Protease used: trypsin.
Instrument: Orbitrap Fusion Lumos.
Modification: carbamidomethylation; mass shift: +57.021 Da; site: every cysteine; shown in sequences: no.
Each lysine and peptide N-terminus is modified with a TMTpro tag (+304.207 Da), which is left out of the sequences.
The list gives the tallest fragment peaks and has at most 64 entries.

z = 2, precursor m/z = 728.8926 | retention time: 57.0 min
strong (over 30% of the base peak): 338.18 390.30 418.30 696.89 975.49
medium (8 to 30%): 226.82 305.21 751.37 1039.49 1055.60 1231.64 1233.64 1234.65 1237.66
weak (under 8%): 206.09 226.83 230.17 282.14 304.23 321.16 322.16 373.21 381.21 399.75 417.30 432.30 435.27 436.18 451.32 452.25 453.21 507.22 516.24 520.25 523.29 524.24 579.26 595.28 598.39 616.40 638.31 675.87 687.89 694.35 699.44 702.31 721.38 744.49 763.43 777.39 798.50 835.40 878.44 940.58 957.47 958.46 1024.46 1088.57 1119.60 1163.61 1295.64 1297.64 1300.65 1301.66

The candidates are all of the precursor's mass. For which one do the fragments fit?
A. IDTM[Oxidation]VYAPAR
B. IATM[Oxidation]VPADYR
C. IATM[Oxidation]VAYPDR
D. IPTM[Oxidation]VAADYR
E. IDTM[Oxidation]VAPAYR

D fits best.

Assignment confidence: 99%
Identified fragments: 338.18: y2+ | 453.21: y3+ | 524.24: y4+ | 595.28: y5+ | 694.35: y6+ | 1039.49: y9+ | 520.25: y9++ | 418.30: b1+ | 616.40: b3+ | 763.43: b4+ | 1119.60: b8+ | 321.16: y2-NH3+ | 436.18: y3-NH3+ | 507.22: y4-NH3+ | 777.39: y7-CH4SO+ | 878.44: y8-CH4SO+ | 975.49: y9-CH4SO+ | 598.39: b3-H2O+ | 699.44: b4-CH4SO+ | 798.50: b5-CH4SO+ | 940.58: b7-CH4SO+ | 1055.60: b8-CH4SO+ | 390.30: a1+ | 696.89: prec-CH4SO++ | 516.24: internal-PTM[Oxidation]VA | 305.21: whole tag